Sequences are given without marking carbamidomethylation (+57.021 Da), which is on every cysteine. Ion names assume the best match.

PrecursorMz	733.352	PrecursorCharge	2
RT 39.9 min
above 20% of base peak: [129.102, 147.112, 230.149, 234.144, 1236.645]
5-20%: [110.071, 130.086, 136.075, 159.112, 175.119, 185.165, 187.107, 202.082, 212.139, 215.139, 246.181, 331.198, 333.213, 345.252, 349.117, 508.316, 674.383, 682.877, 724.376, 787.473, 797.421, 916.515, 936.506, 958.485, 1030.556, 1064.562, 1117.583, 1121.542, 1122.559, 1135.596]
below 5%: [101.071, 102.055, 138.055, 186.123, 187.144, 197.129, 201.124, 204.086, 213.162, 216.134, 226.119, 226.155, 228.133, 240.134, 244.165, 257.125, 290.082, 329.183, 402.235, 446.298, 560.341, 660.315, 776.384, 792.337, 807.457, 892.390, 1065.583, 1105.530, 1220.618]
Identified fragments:
147.112  y1 +K
234.144  y2 +S
333.213  y3 +V
446.298  y4 +I
560.341  y5 +N
674.383  y6 +N
787.473  y7 +L
916.515  y8 +E
1030.556  y9 +N
1117.583  y10 +S
202.082  b3 +SGG
349.117  b4 +M(+15.99)
129.102  y1-H2O
130.086  y1-NH3
216.134  y2-H2O
102.055  immonium E
Peptide: SGGM(+15.99)SNELNNIVSK
Match probability: 99%
Modifications: oxidation on M4
Intensity explained: 46%
Backbone bonds with an ion: 11 of 13
Source protein: ATP-citrate synthase (100119651, A0A7M7H182)
Position in protein: 650-663
Protein's organism: Nasonia vitripennis
Neutral mass: 1464.689 Da
Residues whose order the peaks leave open: S1-G3
Likely also present: TKTAQEDLAYVVK (2+, m/z 733.40): b2 230.149, y2 246.181, b3 331.198, y3 345.252, b4 402.235, y4 508.316, y7 807.457, y8 936.506, b9 958.485, y9 1064.562, b10 1121.542, y10 1135.596, b11 1220.618, y11 1236.645

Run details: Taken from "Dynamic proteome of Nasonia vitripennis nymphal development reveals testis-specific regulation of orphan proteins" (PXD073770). The sample was taken from Nasonia vitripennis. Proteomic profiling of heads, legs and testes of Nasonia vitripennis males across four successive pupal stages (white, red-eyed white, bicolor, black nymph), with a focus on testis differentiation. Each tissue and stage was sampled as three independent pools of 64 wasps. Cleaved with trypsin. For these measurements the instrument was Q Exactive HF.